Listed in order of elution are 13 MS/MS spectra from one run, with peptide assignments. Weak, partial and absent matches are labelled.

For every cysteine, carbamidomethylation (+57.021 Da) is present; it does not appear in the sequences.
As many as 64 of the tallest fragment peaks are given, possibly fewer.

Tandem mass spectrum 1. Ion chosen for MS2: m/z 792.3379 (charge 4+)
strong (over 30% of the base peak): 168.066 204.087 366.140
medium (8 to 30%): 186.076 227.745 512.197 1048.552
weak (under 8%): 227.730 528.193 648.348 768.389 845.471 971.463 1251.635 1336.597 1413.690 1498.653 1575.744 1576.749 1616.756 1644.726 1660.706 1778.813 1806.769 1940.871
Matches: unidentified

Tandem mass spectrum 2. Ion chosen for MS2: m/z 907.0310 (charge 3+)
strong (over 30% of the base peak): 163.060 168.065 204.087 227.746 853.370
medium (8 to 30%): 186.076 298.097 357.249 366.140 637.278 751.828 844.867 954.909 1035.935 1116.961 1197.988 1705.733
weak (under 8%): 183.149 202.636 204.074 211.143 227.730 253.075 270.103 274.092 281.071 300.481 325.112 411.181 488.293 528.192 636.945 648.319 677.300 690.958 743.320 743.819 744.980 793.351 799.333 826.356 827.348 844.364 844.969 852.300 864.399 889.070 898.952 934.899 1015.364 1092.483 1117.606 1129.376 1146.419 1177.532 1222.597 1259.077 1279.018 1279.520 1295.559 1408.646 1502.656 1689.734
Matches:
* CHLN[+1216.4229]NSECMPIK	90%
Marked peaks:
* 204.087 = HexNAc oxonium
* 853.370 = Y1 2+
* 168.065 = HexNAc-2H2O oxonium
* 1116.961 = Y4 2+
* 954.909 = Y2 2+
* 1035.935 = Y3 2+
* 366.140 = HexHexNAc oxonium
* 186.076 = HexNAc-H2O oxonium
* 1705.733 = Y1
* 298.097 = b2
* 1197.988 = Y5 2+
* 637.278 = Y2 3+ iso1
* 751.828 = Y0 2+
* 357.249 = y3
* 1502.656 = Y0
* 411.181 = b3
* 744.980 = Y4 3+
* 636.945 = Y2 3+
* 528.192 = Hex2HexNAc oxonium
* 690.958 = Y3 3+
* 864.399 = y7
* 488.293 = y4
* 1146.419 = b9
* 648.319 = y5
* 1092.483 = y9
* 1015.364 = b8
* 270.103 = a2
* 1129.376 = b9-NH3
* 183.149 = internal-PI-CO
* 211.143 = internal-PI

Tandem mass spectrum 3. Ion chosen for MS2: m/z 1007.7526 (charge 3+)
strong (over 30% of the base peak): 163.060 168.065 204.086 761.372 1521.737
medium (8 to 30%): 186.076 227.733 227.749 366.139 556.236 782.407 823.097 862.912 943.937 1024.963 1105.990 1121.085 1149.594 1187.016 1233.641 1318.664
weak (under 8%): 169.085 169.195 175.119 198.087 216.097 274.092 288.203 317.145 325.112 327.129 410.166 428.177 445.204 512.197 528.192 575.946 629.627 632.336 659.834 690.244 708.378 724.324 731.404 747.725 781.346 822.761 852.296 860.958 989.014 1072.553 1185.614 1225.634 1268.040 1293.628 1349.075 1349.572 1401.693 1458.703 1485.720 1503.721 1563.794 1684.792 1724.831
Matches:
* IDSTGNVTNELR with an N-glycan of about 1703 Da, composition not settled	90%
Marked peaks:
* 204.086 = HexNAc oxonium
* 1521.737 = Y1
* 761.372 = Y1 2+
* 168.065 = HexNAc-2H2O oxonium
* 366.139 = HexHexNAc oxonium
* 186.076 = HexNAc-H2O oxonium
* 1024.963 = Y4 2+
* 1105.990 = Y5 2+
* 943.937 = Y3 2+
* 1318.664 = Y0
* 862.912 = Y2 2+
* 528.192 = Hex2HexNAc oxonium
* 632.336 = y5
* 175.119 = y1
* 216.097 = internal-TN
* 659.834 = Y0 2+
* 288.203 = y2
* 1072.553 = y10-H2O
* 198.087 = internal-TN-H2O
* 1724.831 = Y2
* 629.627 = Y3 3+
* 731.404 = y6

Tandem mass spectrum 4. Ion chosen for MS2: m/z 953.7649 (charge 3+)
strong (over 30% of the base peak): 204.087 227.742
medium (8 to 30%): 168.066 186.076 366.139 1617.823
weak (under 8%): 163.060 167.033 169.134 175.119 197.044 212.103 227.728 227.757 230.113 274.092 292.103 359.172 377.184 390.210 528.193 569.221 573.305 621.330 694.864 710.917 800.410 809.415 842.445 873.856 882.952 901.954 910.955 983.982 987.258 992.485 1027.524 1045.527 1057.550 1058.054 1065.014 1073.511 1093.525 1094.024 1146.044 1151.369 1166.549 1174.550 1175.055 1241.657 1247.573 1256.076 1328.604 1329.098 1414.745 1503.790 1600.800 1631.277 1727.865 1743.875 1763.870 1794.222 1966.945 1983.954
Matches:
* QTFPVPQNISQR plus an N-glycan near 1445 Da; its composition is open	90%
Marked peaks:
* 204.087 = HexNAc oxonium
* 186.076 = HexNAc-H2O oxonium
* 168.066 = HexNAc-2H2O oxonium
* 366.139 = HexHexNAc oxonium
* 1617.823 = Y1
* 1763.870 = Y1+Fuc
* 809.415 = Y1 2+
* 910.955 = Y2 2+
* 983.982 = Y2+Fuc 2+
* 390.210 = y3
* 230.113 = b2
* 359.172 = b3-H2O
* 528.193 = Hex2HexNAc oxonium
* 212.103 = b2-H2O
* 1966.945 = Y2+Fuc
* 842.445 = y7
* 573.305 = b5
* 1414.745 = Y0
* 175.119 = y1
* 377.184 = b3

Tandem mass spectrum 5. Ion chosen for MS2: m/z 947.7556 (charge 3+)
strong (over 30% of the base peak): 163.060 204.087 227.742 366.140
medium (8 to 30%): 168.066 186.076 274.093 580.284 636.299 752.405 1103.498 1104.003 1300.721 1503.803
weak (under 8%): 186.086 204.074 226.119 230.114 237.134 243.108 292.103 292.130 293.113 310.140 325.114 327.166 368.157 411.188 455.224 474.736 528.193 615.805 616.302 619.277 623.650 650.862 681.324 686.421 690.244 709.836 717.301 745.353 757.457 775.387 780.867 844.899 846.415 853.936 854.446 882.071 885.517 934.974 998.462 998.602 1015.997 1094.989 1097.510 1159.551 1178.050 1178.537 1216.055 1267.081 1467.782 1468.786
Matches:
* NSTIQAANLAGLK with an N-glycan of about 1541 Da, composition not settled	90%
Marked peaks:
* 204.087 = HexNAc oxonium
* 366.140 = HexHexNAc oxonium
* 752.405 = Y1 2+
* 168.066 = HexNAc-2H2O oxonium
* 1503.803 = Y1
* 1300.721 = Y0
* 186.076 = HexNAc-H2O oxonium
* 757.457 = y8
* 686.421 = y7
* 885.517 = y9
* 934.974 = Y3 2+
* 1015.997 = Y4 2+
* 528.193 = Hex2HexNAc oxonium
* 650.862 = Y0 2+
* 623.650 = Y3 3+
* 998.602 = y10
* 853.936 = Y2 2+
* 186.086 = internal-AN

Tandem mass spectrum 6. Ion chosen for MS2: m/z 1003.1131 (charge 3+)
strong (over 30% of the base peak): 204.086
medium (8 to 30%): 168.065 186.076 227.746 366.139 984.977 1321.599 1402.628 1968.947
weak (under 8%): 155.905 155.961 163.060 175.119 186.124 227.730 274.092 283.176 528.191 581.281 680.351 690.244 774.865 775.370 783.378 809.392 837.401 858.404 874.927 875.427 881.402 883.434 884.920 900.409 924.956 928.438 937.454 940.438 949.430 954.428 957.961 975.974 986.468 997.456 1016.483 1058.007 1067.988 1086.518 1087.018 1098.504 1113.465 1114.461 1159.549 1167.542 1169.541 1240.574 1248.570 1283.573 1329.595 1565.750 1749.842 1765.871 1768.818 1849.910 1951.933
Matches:
* ISPGKN[+1241.4545]ATGMEVGWYR	90%
Marked peaks:
* 204.086 = HexNAc oxonium
* 168.065 = HexNAc-2H2O oxonium
* 186.076 = HexNAc-H2O oxonium
* 984.977 = Y1 2+
* 366.139 = HexHexNAc oxonium
* 1968.947 = Y1
* 1248.570 = Y4 2+
* 1058.007 = Y1+Fuc 2+
* 1329.595 = Y5 2+
* 1169.541 = y10
* 1167.542 = Y3 2+
* 997.456 = y8
* 1086.518 = b11
* 283.176 = internal-PGK
* 1765.871 = Y0
* 1159.549 = Y2+Fuc 2+
* 1098.504 = y9
* 783.378 = y14 2+
* 528.191 = Hex2HexNAc oxonium
* 883.434 = Y0 2+
* 581.281 = y4
* 680.351 = y5
* 175.119 = y1
* 1283.573 = y11
* 775.370 = y14-NH3 2+ iso1
* 1565.750 = y14
* 774.865 = y14-NH3 2+
* 940.438 = y7
* 809.392 = y6
* 186.124 = internal-GK

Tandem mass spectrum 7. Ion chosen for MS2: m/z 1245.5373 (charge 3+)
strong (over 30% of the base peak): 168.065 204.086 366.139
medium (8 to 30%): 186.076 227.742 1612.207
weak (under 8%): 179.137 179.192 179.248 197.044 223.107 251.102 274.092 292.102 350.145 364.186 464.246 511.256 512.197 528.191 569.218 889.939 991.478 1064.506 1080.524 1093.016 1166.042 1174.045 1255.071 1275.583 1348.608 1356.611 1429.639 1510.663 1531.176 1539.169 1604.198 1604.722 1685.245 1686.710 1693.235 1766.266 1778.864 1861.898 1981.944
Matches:
* SYIFIYDGNKNSTTR carrying about 1956 Da of N-glycan of unsettled composition	90%
Marked peaks:
* 204.086 = HexNAc oxonium
* 366.139 = HexHexNAc oxonium
* 168.065 = HexNAc-2H2O oxonium
* 186.076 = HexNAc-H2O oxonium
* 512.197 = HexHexNAcFuc oxonium
* 991.478 = Y1 2+
* 1981.944 = Y1
* 1093.016 = Y2 2+
* 251.102 = b2
* 364.186 = b3
* 1166.042 = Y2+Fuc 2+
* 1064.506 = Y1+Fuc 2+
* 223.107 = a2
* 1778.864 = Y0
* 511.256 = b4
* 1255.071 = Y4 2+
* 528.191 = Hex2HexNAc oxonium
* 1174.045 = Y3 2+
* 889.939 = Y0 2+
* 464.246 = y4

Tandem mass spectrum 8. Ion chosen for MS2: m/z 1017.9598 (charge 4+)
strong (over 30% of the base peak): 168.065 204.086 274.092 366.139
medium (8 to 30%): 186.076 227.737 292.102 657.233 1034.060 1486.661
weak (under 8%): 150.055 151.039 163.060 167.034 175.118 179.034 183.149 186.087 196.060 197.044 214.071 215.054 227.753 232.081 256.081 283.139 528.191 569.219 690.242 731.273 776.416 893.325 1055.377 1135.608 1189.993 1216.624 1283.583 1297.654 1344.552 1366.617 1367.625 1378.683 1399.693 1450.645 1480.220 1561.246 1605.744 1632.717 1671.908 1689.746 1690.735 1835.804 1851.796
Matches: unknown

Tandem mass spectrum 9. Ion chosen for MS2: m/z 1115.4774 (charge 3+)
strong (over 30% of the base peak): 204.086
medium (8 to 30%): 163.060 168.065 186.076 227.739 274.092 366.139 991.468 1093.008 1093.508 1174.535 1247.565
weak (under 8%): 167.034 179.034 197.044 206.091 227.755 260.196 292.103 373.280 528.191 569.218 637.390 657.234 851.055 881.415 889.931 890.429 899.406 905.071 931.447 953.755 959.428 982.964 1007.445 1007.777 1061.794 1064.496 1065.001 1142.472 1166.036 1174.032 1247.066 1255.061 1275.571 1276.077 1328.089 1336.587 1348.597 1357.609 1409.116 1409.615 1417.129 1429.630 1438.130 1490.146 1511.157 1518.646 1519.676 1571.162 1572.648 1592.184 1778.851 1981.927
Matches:
* WSCDHTQNITYLLK carrying about 1566 Da of N-glycan of unsettled composition	90%
Marked peaks:
* 204.086 = HexNAc oxonium
* 168.065 = HexNAc-2H2O oxonium
* 186.076 = HexNAc-H2O oxonium
* 366.139 = HexHexNAc oxonium
* 991.468 = Y1 2+
* 1093.508 = Y2 2+ iso1
* 1093.008 = Y2 2+
* 1174.535 = Y3 2+ iso1
* 1065.001 = Y1+Fuc 2+ iso1
* 1166.036 = Y2+Fuc 2+
* 1174.032 = Y3 2+
* 1981.927 = Y1
* 1064.496 = Y1+Fuc 2+
* 1255.061 = Y4 2+
* 890.429 = Y0 2+ iso1
* 528.191 = Hex2HexNAc oxonium
* 260.196 = y2
* 889.931 = Y0 2+
* 637.390 = y5
* 373.280 = y3
* 1142.472 = b9
* 1778.851 = Y0

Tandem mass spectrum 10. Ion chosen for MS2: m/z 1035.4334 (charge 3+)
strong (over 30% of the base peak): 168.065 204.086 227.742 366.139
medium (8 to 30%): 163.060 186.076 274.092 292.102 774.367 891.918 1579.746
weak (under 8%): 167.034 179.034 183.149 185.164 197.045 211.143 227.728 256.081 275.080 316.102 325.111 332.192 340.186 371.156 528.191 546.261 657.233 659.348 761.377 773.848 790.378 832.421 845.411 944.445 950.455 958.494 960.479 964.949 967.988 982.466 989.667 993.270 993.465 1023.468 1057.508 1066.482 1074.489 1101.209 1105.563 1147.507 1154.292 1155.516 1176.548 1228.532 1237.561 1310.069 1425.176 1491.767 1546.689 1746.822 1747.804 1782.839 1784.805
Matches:
* NCSIFLADINQER plus an N-glycan near 1525 Da; its composition is open	90%
Marked peaks:
* 204.086 = HexNAc oxonium
* 366.139 = HexHexNAc oxonium
* 168.065 = HexNAc-2H2O oxonium
* 186.076 = HexNAc-H2O oxonium
* 891.918 = Y1 2+
* 1579.746 = Y0
* 774.367 = y6
* 1782.839 = Y1
* 993.465 = Y2 2+
* 964.949 = Y1+Fuc 2+
* 1105.563 = y9
* 528.191 = Hex2HexNAc oxonium
* 845.411 = y7
* 659.348 = y5
* 1074.489 = Y3 2+
* 958.494 = y8
* 790.378 = Y0 2+
* 275.080 = b2
* 1155.516 = Y4 2+
* 1066.482 = Y2+Fuc 2+
* 546.261 = y4

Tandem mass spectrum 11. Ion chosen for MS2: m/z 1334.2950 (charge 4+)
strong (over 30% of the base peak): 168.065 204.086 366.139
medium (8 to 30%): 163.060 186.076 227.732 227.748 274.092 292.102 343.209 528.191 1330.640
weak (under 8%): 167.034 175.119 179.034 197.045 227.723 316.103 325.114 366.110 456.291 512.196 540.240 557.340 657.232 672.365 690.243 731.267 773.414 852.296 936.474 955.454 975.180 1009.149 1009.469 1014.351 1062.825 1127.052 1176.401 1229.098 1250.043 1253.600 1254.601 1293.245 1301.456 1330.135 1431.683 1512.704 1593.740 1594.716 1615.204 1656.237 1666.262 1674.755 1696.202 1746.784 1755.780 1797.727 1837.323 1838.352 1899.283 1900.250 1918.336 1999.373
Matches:
* ESGANVTGFQLVNYTDTIPAR carrying about 3081 Da of N-glycan of unsettled composition	90%
Marked peaks:
* 204.086 = HexNAc oxonium
* 366.139 = HexHexNAc oxonium
* 168.065 = HexNAc-2H2O oxonium
* 186.076 = HexNAc-H2O oxonium
* 274.092 = NeuAc-H2O oxonium
* 343.209 = y3
* 528.191 = Hex2HexNAc oxonium
* 1330.640 = Y2 2+ iso1
* 292.102 = NeuAc oxonium
* 657.232 = HexHexNAcNeuAc oxonium
* 1330.135 = Y2 2+
* 512.196 = HexHexNAcFuc oxonium
* 557.340 = y5
* 175.119 = y1
* 936.474 = y8
* 456.291 = y4
* 672.365 = y6
* 773.414 = y7
* 1127.052 = Y0 2+
* 540.240 = b6-H2O

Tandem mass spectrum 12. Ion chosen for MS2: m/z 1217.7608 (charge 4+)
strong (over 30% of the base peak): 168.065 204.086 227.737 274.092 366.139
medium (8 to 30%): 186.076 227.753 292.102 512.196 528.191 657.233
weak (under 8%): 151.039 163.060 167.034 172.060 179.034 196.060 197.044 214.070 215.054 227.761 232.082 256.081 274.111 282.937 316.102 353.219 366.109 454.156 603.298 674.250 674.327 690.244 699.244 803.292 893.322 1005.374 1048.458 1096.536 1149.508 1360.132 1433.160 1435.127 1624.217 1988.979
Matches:
* AVISLLN[+2878.0154]ETMNEAPEETK as its M+1 isotope	90%
Marked peaks:
* 204.086 = HexNAc oxonium
* 366.139 = HexHexNAc oxonium
* 274.092 = NeuAc-H2O oxonium
* 168.065 = HexNAc-2H2O oxonium
* 186.076 = HexNAc-H2O oxonium
* 292.102 = NeuAc oxonium
* 528.191 = Hex2HexNAc oxonium
* 512.196 = HexHexNAcFuc oxonium
* 657.233 = HexHexNAcNeuAc oxonium
* 603.298 = y5
* 1096.536 = Y1 2+
* 1149.508 = y10
* 1988.979 = Y0
* 674.327 = y6
* 1360.132 = Y4 2+
* 353.219 = b4-H2O
* 1048.458 = y9

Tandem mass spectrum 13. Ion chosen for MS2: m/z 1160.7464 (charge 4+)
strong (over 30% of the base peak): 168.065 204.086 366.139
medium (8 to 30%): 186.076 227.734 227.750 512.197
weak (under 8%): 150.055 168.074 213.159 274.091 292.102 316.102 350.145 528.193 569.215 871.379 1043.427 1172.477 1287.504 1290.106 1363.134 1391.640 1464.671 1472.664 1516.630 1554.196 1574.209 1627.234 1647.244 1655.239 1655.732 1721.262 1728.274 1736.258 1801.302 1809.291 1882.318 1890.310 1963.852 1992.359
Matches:
* VLTLAN[+2262.8143]FTTKDEGDYMCELR as its M+1 isotope	90%
Marked peaks:
* 204.086 = HexNAc oxonium
* 366.139 = HexHexNAc oxonium
* 168.065 = HexNAc-2H2O oxonium
* 186.076 = HexNAc-H2O oxonium
* 512.197 = HexHexNAcFuc oxonium
* 274.091 = NeuAc-H2O oxonium
* 1290.106 = Y1 2+
* 1363.134 = Y1+Fuc 2+
* 528.193 = Hex2HexNAc oxonium
* 871.379 = y6
* 1391.640 = Y2 2+
* 1043.427 = y8
* 1464.671 = Y2+Fuc 2+
* 1172.477 = y9
* 1472.664 = Y3 2+
* 1287.504 = y10
* 292.102 = NeuAc oxonium
* 1516.630 = y12
* 213.159 = b2

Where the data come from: Proteins were subjected to digestion with trypsin. Which fragmentation method? HCD.